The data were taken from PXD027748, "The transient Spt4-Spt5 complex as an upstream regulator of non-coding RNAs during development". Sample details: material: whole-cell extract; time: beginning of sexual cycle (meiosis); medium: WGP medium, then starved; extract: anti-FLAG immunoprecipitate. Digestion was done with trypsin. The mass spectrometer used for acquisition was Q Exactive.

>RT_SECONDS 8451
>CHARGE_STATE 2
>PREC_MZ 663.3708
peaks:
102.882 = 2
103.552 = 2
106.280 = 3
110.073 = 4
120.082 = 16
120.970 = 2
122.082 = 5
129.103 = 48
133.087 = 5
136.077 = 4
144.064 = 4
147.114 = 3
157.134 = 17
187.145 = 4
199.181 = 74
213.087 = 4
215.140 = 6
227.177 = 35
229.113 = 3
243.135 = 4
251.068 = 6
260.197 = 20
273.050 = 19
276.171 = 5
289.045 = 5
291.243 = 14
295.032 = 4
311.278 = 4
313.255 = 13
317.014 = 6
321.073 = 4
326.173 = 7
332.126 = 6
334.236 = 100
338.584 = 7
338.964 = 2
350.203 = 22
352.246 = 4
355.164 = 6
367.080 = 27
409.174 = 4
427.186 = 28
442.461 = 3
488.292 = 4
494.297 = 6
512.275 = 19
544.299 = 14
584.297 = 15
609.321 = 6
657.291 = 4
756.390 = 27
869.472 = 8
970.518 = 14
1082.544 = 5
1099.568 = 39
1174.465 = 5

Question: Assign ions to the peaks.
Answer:
m/z 120.082: imm. F
m/z 199.181: a(2)
m/z 227.177: b(2)
m/z 260.197: y(2)
m/z 494.297: y(4)
m/z 609.321: y(5)
m/z 756.390: y(6)
m/z 869.472: y(7)
m/z 970.518: y(8)
m/z 1082.544: y(9)-17
m/z 1099.568: y(9)

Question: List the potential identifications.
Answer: LLETIFDSFKI
Match probability: 99%
Competing matches: none

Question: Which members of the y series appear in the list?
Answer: y2, y4, y5, y6, y7, y8 and y9.

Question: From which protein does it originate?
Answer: Uncharacterized protein (GSPATT00020446001, A0DUQ7), residues 32 to 42.